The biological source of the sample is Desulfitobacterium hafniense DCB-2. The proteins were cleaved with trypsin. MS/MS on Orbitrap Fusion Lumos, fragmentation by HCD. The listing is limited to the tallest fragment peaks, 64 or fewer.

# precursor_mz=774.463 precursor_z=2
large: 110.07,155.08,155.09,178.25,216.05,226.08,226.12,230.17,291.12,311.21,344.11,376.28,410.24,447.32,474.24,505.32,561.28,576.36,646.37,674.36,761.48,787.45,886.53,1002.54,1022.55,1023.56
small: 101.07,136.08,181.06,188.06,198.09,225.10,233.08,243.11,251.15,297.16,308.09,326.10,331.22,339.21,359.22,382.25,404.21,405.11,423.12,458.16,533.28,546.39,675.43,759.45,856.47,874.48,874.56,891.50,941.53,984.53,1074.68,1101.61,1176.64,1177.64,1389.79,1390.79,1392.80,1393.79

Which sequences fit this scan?
[TMT6plex]-EDSLISQVAK[TMT6plex]
Assignment confidence: 0.99
Not ruled out: nothing close

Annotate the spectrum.
101.07 = Imm-Q, 230.17 = tag ion, 331.22 = a1, 359.22 = b1, 376.28 = y1, 447.32 = y2, 474.24 = b2, 533.28 = a3, 546.39 = y3, 561.28 = b3, 646.37 = a4, 674.36 = b4, 759.45 = a5, 761.48 = y5, 787.45 = b5, 856.47 = b6-H2O, 874.48 = b6, 874.56 = y6, 984.53 = b7-H2O, 1002.54 = b7, 1074.68 = y8, 1101.61 = b8

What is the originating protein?
Na+/solute symporter (Dhaf_1525, B8FP52), residues 466 to 475.

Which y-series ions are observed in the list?
y1, y2, y3, y5, y6 and y8.

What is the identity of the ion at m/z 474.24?
m/z 474.24 is due to b2, that is, the first 2 residues (ED), charge 1+.